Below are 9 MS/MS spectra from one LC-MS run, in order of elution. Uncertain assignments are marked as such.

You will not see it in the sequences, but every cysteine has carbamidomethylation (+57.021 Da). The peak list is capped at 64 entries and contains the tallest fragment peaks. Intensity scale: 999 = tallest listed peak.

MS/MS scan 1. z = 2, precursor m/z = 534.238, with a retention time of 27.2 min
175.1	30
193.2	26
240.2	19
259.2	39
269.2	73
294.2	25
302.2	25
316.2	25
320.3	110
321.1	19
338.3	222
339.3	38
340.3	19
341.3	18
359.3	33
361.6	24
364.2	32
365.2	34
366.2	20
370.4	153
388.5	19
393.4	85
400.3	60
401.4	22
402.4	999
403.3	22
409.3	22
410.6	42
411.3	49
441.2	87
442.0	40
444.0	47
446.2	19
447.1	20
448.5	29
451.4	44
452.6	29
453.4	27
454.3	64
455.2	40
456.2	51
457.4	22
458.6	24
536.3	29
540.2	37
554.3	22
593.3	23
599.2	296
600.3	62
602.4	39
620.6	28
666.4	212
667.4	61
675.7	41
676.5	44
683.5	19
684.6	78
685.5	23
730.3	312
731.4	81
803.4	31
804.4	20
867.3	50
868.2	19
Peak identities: 294.2 = y2 | 320.3 = b3-H2O | 338.3 = b3 | 441.2 = y3 | 540.2 = b5 | 599.2 = y5 | 600.3 = y5 13C | 730.3 = y6 | 731.4 = y6 13C | 867.3 = y7 | 868.2 = y7 13C
ID: SLHMASM[Oxidation]M[Oxidation]K
Probability: 0.80

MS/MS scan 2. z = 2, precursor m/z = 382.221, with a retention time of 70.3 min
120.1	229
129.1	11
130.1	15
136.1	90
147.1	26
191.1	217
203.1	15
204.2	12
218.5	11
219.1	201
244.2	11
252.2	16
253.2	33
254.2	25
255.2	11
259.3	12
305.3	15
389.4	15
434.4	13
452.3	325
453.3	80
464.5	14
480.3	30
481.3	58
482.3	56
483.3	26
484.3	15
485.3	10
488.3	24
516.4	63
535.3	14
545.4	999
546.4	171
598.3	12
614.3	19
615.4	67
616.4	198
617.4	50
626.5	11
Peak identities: 147.1 = y1 | 191.1 = a2 | 219.1 = b2 | 488.3 = y4 | 545.4 = y5 | 546.4 = y5 13C | 616.4 = y6 | 617.4 = b6
ID: FAGLIDK
Probability: 0.90
Molecular formula: C36H58N8O10

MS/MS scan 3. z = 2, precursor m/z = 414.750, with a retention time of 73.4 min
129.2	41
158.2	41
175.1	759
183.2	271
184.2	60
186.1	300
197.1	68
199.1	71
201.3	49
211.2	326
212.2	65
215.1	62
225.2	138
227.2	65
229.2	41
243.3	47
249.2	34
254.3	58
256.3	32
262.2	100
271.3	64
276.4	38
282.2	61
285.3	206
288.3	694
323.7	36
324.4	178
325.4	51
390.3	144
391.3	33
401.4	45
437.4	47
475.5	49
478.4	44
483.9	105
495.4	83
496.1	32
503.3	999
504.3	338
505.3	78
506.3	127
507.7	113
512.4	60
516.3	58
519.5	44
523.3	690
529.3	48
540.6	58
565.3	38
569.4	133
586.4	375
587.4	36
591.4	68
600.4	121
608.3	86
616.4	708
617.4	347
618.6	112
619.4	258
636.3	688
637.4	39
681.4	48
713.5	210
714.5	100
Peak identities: 158.2 = y1-NH3 | 175.1 = y1 | 215.1 = a2 | 225.2 = b2-H2O | 243.3 = b2 | 282.2 = b3-H2O | 288.3 = y2 | 401.4 = y3 | 512.4 = y4-NH3 | 523.3 = b5-H2O | 529.3 = y4 | 569.4 = y5-NH3 | 586.4 = y5 | 587.4 = y5 13C | 636.3 = b6-H2O
ID: ELGQLIR
Probability: 0.85
Molecular formula: C36H65N11O11

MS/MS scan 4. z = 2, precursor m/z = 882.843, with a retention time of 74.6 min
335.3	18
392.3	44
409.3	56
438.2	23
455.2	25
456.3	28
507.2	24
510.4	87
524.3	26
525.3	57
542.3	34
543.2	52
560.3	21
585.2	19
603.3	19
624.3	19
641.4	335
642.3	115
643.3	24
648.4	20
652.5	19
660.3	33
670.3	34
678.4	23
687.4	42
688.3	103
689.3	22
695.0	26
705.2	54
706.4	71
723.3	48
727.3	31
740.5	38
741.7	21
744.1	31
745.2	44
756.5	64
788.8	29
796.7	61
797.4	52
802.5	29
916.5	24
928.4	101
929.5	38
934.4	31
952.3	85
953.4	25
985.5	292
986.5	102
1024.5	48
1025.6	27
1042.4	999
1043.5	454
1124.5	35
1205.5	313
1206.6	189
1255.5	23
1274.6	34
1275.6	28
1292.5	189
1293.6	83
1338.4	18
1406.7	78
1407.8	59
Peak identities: -
ID: unassigned

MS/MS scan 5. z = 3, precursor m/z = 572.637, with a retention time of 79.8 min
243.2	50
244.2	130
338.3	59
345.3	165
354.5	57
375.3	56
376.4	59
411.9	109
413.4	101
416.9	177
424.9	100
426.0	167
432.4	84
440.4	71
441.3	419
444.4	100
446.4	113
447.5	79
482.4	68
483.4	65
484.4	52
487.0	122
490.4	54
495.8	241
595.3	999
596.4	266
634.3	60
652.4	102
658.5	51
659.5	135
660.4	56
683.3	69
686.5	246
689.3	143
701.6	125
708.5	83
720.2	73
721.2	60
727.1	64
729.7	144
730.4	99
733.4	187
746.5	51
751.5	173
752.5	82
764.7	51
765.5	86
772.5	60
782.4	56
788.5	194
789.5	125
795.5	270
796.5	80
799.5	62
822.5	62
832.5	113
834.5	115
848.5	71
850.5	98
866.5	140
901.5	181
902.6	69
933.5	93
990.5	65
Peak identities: 345.3 = b3 | 376.4 = b7++ | 416.9 = b8-H2O++ | 424.9 = y8-H2O++ | 426.0 = b8++ | 482.4 = b4 | 495.8 = b10-H2O++ | 595.3 = y5 | 596.4 = y5 13C | 634.3 = b6-H2O | 652.4 = b6 | 686.5 = y13++ | 708.5 = y6 | 733.4 = b7-H2O | 751.5 = b7 | 752.5 = b7 13C | 795.5 = y7 | 796.5 = y7 13C | 832.5 = b8-H2O | 848.5 = y8-H2O | 850.5 = b8 | 866.5 = y8
ID: EQSHVAVVASLPSTYK
Probability: 0.98
Molecular formula: C76H122N20O25
Organism: Bdellovibrio bacteriovorus

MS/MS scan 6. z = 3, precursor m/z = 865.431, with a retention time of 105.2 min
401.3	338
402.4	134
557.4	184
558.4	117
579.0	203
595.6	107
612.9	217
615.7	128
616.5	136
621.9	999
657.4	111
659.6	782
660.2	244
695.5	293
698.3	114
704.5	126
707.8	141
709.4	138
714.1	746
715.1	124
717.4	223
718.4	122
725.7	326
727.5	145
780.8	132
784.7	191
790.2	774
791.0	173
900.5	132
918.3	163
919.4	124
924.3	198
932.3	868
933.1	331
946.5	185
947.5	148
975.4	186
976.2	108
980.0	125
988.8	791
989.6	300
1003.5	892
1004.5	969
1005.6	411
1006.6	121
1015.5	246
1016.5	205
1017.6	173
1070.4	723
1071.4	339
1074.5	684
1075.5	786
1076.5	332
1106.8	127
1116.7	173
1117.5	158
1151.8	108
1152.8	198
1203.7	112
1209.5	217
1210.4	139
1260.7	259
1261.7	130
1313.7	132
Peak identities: -
ID: unassigned

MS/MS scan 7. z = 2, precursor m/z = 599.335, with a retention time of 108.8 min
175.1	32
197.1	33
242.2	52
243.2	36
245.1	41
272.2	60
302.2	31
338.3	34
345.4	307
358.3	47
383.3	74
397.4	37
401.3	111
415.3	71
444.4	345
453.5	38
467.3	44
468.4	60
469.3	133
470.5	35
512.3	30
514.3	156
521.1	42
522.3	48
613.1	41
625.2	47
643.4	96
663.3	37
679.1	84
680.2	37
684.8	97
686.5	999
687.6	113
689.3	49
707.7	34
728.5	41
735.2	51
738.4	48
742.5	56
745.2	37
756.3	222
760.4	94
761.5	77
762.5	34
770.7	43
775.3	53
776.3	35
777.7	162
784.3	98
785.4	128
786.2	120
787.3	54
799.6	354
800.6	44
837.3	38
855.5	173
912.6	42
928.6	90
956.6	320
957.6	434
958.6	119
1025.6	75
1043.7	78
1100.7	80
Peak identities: -
ID: none found

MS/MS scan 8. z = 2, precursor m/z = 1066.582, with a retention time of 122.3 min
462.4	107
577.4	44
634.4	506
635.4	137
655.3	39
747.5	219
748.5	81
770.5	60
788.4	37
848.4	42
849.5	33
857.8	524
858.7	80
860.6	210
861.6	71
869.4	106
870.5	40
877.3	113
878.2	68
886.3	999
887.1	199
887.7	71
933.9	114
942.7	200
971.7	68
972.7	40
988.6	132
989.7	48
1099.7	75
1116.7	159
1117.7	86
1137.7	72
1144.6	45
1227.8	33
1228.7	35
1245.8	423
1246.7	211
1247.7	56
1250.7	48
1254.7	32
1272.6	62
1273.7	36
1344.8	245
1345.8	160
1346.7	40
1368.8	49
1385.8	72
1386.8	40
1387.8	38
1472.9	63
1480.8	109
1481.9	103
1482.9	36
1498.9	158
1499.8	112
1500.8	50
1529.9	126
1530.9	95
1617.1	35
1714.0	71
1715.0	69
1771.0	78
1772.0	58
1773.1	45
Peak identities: -
ID: no reliable match

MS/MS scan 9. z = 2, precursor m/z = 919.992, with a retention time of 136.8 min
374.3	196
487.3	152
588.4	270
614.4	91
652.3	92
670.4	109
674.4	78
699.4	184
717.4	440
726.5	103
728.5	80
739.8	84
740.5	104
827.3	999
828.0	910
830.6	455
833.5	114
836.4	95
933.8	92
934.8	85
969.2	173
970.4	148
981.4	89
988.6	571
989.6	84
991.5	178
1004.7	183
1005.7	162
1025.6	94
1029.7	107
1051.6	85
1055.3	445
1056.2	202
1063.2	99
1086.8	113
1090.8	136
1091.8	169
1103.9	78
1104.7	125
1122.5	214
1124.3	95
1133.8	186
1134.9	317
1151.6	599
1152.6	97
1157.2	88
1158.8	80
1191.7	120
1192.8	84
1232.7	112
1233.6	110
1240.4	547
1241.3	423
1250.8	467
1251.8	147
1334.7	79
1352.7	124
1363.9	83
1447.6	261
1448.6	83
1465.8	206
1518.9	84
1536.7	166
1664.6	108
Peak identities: -
ID: unknown

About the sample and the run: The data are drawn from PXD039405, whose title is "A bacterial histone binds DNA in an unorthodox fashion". The sample: organism: Bdellovibrio bacteriovorus; material: cells; extract: sucrose gradient top fraction (soluble cytosolic proteins); method: LTQ Orbitrap Velos, CID, 120 min stepped gradient. Peptides were produced with trypsin as the protease. Method used for fragmentation: CID. The fragment scans are low resolution (about ±0.5 m/z).